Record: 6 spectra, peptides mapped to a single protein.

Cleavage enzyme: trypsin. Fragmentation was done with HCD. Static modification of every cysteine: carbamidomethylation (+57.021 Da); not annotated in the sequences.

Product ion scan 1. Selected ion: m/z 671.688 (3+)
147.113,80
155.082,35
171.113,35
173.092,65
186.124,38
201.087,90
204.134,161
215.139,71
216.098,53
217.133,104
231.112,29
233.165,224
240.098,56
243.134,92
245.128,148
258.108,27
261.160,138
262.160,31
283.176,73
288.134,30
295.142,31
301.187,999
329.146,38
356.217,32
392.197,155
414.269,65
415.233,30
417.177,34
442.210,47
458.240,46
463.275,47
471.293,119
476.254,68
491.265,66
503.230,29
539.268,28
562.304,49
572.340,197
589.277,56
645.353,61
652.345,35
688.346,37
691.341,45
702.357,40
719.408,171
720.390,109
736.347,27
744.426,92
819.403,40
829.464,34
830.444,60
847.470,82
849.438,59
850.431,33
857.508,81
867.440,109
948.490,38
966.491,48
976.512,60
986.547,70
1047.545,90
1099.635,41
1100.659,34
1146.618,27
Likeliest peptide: FLSQPFFVAEQFTGLPGK
ID confidence: 99%
Not ruled out: n/a
Fragment assignments: y1 147.11; int PG 155.08; int VA 171.11; int AE-CO 173.09; y2-H2O 186.12; int AE 201.09; y2 204.13; int SQ 216.10; int PF-CO 217.13; a2 233.17; int EQ-H2O 240.10; int PF 245.13; int EQ 258.11; b2 261.16; y3-H2O 283.18; int FF 295.14; y3 301.19; int AEQ 329.15; int PFF 392.20; y4 414.27; y8-H2O 2+ 415.23; b4-H2O 458.24; y5 471.29; b4 476.25; int PFFV 491.27; int PFFVA 562.30; y6 572.34; int PFFVAE 691.34; b6-H2O 702.36; y7 719.41; y8-H2O 829.46; y8-NH3 830.44; y8 847.47; b7 867.44; b8-H2O 948.49; y9 976.51; y10 1047.55; y11 1146.62
Likely co-fragmented peptide: ELLELVELEVR (2+), giving b2 243.13; b3 356.22; y5 645.35; y6 744.43; y7 857.51; y8 986.55; y9 1099.64

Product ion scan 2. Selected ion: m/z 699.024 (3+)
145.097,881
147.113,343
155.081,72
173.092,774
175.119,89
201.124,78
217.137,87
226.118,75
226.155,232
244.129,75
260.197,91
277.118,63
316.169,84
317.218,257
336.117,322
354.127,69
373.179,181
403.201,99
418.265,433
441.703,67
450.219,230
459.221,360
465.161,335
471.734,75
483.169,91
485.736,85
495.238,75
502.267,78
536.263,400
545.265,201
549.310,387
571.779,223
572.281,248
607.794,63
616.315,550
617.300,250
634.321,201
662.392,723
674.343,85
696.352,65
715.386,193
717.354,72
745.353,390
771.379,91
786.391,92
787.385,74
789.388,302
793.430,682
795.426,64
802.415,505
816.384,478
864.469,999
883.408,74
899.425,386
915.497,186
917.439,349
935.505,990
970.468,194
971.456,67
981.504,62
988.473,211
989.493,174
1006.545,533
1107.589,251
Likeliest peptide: TAPKFEDQATAAAMLMTGIK
ID confidence: 99%
Not ruled out: n/a
Fragment assignments: a2 145.10; y1 147.11; b2-H2O 155.08; b2 173.09; y4-NH3 2+ 201.12; int ATA-H2O 226.12; int PK 226.16; int ATA 244.13; y2 260.20; int FE 277.12; int AML 316.17; y3 317.22; int LMTG 403.20; y4 418.27; b8-H2O 2+ 450.22; b8 2+ 459.22; b9-H2O 2+ 485.74; int PKFE 502.27; b10-H2O 2+ 536.26; b10 2+ 545.27; y5 549.31; b11-H2O 2+ 571.78; b11-H2O 2+ 13C 572.28; b12-NH3 2+ 607.79; y6 662.39; b6 674.34; int PKFEDQ 745.35; y7 793.43; y8 864.47; b8-H2O 899.43; b8 917.44; y9 935.51; b9-H2O 970.47; b9-NH3 971.46; b9 988.47; y10 1006.55; y11 1107.59

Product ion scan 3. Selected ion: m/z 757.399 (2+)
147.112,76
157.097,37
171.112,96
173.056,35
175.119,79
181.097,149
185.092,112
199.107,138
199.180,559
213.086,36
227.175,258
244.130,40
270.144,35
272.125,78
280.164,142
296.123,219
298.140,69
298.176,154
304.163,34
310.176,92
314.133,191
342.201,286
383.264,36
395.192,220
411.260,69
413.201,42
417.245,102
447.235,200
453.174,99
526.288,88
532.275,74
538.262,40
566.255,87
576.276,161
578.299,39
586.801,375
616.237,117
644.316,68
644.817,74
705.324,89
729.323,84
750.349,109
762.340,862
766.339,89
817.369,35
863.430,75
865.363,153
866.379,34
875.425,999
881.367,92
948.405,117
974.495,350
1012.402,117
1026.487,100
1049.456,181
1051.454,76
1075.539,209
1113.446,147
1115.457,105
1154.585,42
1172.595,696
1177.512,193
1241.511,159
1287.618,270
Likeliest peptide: LLDPTVIGEEHYK
ID confidence: 99%
Not ruled out: n/a
Fragment assignments: y1 147.11; int IG 171.11; int PT-H2O 181.10; int DP-CO 185.09; int PT 199.11; a2 199.18; int DP 213.09; b2 227.18; int PTV-H2O 280.16; int DPT-H2O 296.12; int PTV 298.18; y2 310.18; int DPT 314.13; b3 342.20; int PTVI 411.26; int DPTV 413.20; y3 447.24; int GEEH 453.17; y4 576.28; y10 2+ 586.80; y11 2+ 644.32; y11 2+ 13C 644.82; y5 705.32; y6 762.34; y7 875.43; y8 974.50; y9 1075.54; y10-H2O 1154.59; y10 1172.60; y11 1287.62
Likely co-fragmented peptide: DGVGATM[Oxidation]DSMDLER (2+), giving b2 173.06; y1 175.12; b3 272.13; y2 304.16; y3 417.25; y4 532.28; y6 750.35; y8 1012.40; y11 1241.51

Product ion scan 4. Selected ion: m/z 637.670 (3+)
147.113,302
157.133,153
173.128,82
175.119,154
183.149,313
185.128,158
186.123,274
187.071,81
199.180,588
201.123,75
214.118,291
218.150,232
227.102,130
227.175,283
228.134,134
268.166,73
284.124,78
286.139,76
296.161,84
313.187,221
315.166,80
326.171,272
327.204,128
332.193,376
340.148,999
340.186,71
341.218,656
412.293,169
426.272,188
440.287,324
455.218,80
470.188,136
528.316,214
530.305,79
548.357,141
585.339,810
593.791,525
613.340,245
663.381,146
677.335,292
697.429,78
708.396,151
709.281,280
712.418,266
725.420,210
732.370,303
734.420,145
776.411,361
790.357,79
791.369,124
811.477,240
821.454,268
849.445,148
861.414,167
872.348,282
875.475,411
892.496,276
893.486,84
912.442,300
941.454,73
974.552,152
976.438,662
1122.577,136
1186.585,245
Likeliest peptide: IINVVGEPIDEM[Oxidation]GPVNAK
ID confidence: 99%
Not ruled out: n/a
Fragment assignments: y1 147.11; int NV-CO 186.12; int GE 187.07; a2 199.18; y2-NH3 201.12; int NV 214.12; y2 218.15; int EP 227.10; b2 227.18; int IN 228.13; int GEP 284.12; int VGE 286.14; int NVV 313.19; y3-NH3 315.17; int PID 326.17; int INV 327.20; y3 332.19; int EPI 340.19; b3 341.22; a4 412.29; int INVV 426.27; b4 440.29; y5 528.32; y6 585.34; y11 2+ 593.79; a7 697.43; b7-NH3 708.40; b7 725.42; y7 732.37; y8 861.41; y9-CH4SO 912.44; y9 976.44; y11-CH4SO 1122.58; y11 1186.59

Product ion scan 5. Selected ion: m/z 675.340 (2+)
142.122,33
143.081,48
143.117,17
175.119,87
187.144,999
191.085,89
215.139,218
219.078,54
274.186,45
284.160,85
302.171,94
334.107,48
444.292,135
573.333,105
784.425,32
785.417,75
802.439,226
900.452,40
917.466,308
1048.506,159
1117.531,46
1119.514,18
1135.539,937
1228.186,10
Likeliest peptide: TISMDQTEGLVR
ID confidence: 99%
Not ruled out: n/a
Fragment assignments: y1 175.12; a2 187.14; int SM-CO 191.09; b2 215.14; int SM 219.08; y2 274.19; b3-H2O 284.16; b3 302.17; int SMD 334.11; y4 444.29; y5 573.33; y7-H2O 784.43; y7-NH3 785.42; y7 802.44; y8 917.47; y9 1048.51; y10-H2O 1117.53; y10 1135.54

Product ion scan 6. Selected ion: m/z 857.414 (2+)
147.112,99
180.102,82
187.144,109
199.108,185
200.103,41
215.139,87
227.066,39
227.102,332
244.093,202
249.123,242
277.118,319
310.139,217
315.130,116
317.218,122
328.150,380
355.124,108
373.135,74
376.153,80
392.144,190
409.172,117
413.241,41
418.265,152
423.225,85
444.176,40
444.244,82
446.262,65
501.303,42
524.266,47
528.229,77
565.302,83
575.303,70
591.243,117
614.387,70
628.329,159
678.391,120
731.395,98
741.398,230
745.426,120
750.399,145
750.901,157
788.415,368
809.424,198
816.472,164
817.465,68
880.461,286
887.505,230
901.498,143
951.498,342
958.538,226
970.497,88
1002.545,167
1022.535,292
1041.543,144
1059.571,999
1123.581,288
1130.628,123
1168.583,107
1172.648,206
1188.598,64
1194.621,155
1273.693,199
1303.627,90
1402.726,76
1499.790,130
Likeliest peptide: FEDQATAAAMLM[Oxidation]TGIK
ID confidence: 99%
Not ruled out: n/a
Fragment assignments: y1 147.11; a2 249.12; b2 277.12; int DQA 315.13; y3 317.22; int EDQ-H2O 355.12; int EDQ 373.14; b3 392.14; y4 418.27; y5-CH4SO 501.30; y5 565.30; b5 591.24; y6-CH4SO 614.39; y6 678.39; y7-CH4SO 745.43; y7 809.42; y8 880.46; y9-CH4SO 887.51; y9 951.50; y10-CH4SO 958.54; y10 1022.54; y11 1123.58; y12-CH4SO 1130.63; y12 1194.62
Likely co-fragmented peptide: LTPETIGTLGGVEEAVK (2+), giving b2 215.14; y4 446.26; y5 575.30; y7 731.40; y8 788.42; y9 901.50; y10 1002.55; y11 1059.57; y12 1172.65; y13 1273.69; y15 1499.79

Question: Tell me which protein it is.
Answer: ATP synthase subunit beta (atpD, Q6MGM7, Bdellovibrio bacteriovorus).

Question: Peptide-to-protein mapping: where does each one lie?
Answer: TISMDQTEGLVR (59-70), IINVVGEPIDEMGPVNAK (93-110), TAPKFEDQATAAAMLMTGIK (118-137), FEDQATAAAMLMTGIK (122-137), LLDPTVIGEEHYK (350-362), FLSQPFFVAEQFTGLPGK (406-423).

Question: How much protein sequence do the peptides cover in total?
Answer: 81 of 468 residues (17%).